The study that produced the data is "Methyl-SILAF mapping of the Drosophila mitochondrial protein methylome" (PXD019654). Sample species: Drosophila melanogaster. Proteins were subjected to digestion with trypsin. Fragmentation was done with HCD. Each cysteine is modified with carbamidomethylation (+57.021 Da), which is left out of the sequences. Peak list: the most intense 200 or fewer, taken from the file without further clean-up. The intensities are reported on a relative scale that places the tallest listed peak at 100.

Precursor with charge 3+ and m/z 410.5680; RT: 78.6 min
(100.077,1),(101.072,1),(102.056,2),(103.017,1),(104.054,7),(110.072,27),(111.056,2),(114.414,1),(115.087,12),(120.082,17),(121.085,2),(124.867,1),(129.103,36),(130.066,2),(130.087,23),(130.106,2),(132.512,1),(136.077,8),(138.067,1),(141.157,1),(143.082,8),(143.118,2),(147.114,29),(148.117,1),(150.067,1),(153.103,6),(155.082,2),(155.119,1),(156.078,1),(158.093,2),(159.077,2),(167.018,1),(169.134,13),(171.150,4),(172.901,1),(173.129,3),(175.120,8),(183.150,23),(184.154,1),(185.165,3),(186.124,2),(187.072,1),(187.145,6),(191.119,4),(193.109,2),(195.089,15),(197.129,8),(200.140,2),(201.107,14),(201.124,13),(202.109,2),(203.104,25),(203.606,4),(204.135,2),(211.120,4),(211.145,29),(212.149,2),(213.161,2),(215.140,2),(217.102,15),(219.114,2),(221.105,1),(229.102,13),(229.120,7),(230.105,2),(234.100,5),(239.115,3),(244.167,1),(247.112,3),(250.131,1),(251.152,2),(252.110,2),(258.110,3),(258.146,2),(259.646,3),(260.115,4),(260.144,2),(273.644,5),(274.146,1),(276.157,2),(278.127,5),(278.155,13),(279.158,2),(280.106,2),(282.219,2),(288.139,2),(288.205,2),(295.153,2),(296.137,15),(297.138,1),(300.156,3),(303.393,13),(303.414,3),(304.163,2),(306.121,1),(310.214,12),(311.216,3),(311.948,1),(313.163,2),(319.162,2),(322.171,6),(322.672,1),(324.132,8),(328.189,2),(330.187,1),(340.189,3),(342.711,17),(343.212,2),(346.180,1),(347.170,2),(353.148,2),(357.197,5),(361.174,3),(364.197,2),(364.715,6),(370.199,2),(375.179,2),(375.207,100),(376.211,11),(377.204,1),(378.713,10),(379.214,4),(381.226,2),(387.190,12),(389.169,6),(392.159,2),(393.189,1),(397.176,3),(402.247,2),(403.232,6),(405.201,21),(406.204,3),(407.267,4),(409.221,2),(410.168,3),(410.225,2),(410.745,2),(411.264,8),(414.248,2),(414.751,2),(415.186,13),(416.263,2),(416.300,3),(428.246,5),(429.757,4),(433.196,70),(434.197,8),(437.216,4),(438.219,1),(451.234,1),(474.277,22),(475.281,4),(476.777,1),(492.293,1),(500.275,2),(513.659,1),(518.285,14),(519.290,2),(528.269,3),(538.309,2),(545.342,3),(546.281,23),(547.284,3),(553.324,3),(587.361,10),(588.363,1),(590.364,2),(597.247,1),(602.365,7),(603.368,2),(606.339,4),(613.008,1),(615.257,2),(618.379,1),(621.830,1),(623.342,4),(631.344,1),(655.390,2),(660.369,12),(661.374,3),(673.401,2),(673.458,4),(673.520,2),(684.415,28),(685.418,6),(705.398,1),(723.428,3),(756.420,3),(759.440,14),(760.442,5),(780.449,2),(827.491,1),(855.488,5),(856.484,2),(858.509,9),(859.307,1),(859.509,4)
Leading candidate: HGTHLPLVPMK, 0.99
Modifications: none; Matched intensity: 64%; Backbone bonds with an ion: 9 of 10; Measured neutral mass: 1228.682 Da
Labelled peaks: 104.054 imm M; 110.072 imm H; 129.103 y1-H2O; 130.087 y1-NH3; 130.106 y1-H2O iso1; 147.114 y1; 148.117 y1 iso1; 159.077 internal GT; 169.134 internal VP-CO; 183.150 internal LP-CO; 184.154 internal LP-CO iso1; 185.165 internal LV-CO; 195.089 b2; 197.129 internal VP; 201.107 internal PM-CO; 202.109 internal PM-CO iso1; 211.120 internal TH-CO; 211.145 internal LP; 212.149 internal LP iso1; 213.161 internal LV; 217.102 b4 2+; 221.105 internal TH-H2O; 229.102 internal PM; 230.105 internal PM iso1; 239.115 internal TH; 251.152 internal HL; 260.144 y2-H2O; 273.644 b5 2+; 274.146 b5 2+ iso1; 278.127 b3-H2O; 278.155 y2; 279.158 y2 iso1; 296.137 b3; 297.138 b3 iso1; 310.214 internal PLV; 311.216 internal PLV iso1; 313.163 b6-H2O 2+; 322.171 b6 2+; 322.672 b6 2+ iso1; 342.711 y6 2+; 343.212 y6 2+ iso1; 357.197 y3-H2O; 375.207 y3; 376.211 y3 iso1; 378.713 b7 2+; 379.214 b7 2+ iso1; 405.201 a4; 406.204 a4 iso1; 407.267 internal PLVP; 409.221 internal GTHL; 415.186 b4-H2O; 428.246 b8 2+; 433.196 b4; 434.197 b4 iso1; 474.277 y4; 475.281 y4 iso1; 476.777 b9 2+; 518.285 a5; 519.290 a5 iso1; 528.269 b5-H2O; 538.309 y10-NH3 2+; 546.281 b5; 547.284 b5 iso1; 587.361 y5; 588.363 y5 iso1; 684.415 y6; 685.418 y6 iso1; 756.420 b7; 827.491 a8; 855.488 b8; 856.484 b8 iso1